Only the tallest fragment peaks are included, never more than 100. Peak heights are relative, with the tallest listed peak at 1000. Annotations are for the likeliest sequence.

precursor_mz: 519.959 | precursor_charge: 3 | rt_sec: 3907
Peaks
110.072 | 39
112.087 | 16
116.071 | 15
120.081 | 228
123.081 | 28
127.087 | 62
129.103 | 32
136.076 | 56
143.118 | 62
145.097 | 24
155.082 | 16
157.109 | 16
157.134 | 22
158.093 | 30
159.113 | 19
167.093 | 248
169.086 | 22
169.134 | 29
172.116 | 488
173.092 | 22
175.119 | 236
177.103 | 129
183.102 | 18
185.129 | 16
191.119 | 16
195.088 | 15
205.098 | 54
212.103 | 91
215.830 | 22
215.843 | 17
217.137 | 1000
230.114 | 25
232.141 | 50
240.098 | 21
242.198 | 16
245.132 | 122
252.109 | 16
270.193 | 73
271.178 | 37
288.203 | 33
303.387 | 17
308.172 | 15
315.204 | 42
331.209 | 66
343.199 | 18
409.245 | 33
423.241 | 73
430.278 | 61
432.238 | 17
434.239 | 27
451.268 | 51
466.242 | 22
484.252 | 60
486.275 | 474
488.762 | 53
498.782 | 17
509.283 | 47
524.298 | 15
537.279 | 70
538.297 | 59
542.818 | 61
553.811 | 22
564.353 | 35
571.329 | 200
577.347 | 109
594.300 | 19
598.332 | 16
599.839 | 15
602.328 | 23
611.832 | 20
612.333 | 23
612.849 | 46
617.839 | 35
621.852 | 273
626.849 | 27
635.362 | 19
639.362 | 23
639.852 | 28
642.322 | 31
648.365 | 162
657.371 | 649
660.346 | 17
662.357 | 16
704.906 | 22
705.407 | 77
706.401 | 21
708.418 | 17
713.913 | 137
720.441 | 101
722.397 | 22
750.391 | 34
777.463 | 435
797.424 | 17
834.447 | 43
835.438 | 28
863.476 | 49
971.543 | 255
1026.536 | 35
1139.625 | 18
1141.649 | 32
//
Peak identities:
| m/z | ion |
|---|---|
| 175.119 | y1+ +R |
| 288.203 | y2+ +I |
| 451.268 | y3+ +Y |
| 564.353 | y4+ +I |
| 720.441 | y6+ +GV |
| 777.463 | y7+ +G |
| 971.543 | y8+ +H(+57.02) |
| 486.275 | y8++ |
| 542.818 | y9++ +I |
| 1141.649 | y10+ +G |
| 571.329 | y10++ |
| 621.852 | y11++ +T |
| 657.371 | y12++ +A |
| 713.913 | y13++ +I |
| 245.132 | b2+ +MI |
| 157.109 | y1-H2O+ |
| 158.093 | y1-NH3+ |
| 270.193 | y2-H2O+ |
| 271.178 | y2-NH3+ |
| 434.239 | y3-NH3+ |
| 612.849 | y11-H2O++ |
| 648.365 | y12-H2O++ |
| 704.906 | y13-H2O++ |
| 217.137 | a2+ |
| 145.097 | internal AT-CO |
| 155.082 | internal AT-H2O |
| 157.134 | internal IA-CO |
| 173.092 | internal AT |
| 185.129 | internal IA |
| 212.103 | internal ATG-H2O |
| 230.114 | internal ATG |
| 252.109 | internal H(+57.02)G |
| 308.172 | internal IH(+57.02) |
| 343.199 | internal IATG |
| 466.242 | internal TGIH(+57.02) |
| 110.072 | H immonium |
| 112.087 | R-NH3 immonium |
| 136.076 | Y immonium |
Interpretation: MIATGIH(+57.02)GGVIYIR
Match confidence: 0.75
Could also be: none close
Measured neutral mass: 1556.855 Da

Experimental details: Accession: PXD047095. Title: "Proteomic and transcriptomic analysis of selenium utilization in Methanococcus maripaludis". Taxon: Methanococcus maripaludis. Sample conditions: strain: JJ (DSM 2067); genome: CP026606; material: cells; medium: McSe medium. The digestion used trypsin. Acquisition: HCD on Q Exactive.